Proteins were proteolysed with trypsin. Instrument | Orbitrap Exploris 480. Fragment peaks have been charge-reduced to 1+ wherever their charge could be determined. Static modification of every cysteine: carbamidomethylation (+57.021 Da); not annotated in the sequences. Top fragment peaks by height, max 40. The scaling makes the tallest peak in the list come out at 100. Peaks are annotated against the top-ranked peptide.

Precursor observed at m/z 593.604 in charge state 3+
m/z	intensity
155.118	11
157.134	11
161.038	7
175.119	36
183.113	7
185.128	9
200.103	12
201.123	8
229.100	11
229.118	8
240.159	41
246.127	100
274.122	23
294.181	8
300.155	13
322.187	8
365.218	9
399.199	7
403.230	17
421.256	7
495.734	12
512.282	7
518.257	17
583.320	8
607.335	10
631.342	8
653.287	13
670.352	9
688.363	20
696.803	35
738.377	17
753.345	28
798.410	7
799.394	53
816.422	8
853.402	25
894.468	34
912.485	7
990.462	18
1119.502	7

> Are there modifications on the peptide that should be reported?
No, none to report.

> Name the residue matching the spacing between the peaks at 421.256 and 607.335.
The distance between the peaks is 186.079, which fits the residue mass of tryptophan (W), 186.079.

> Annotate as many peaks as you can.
{"y1 +R": 175.119, "y2 +F": 322.187, "y3 +V": 421.256, "y4 +W": 607.335, "y5 +M": 738.377, "y6 +D": 853.402, "y7 +H": 990.462, "y7^2": 495.734, "y8 +E": 1119.502, "y10^2 +GE": 653.287, "y11^2 +S": 696.803, "y12^2 +L": 753.345, "b2 +CL": 274.122, "a2": 246.127, "int. LS-H2O": 183.113, "int. LS": 201.123}

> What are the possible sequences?
  CLLSGEEHDMWVFR (99%)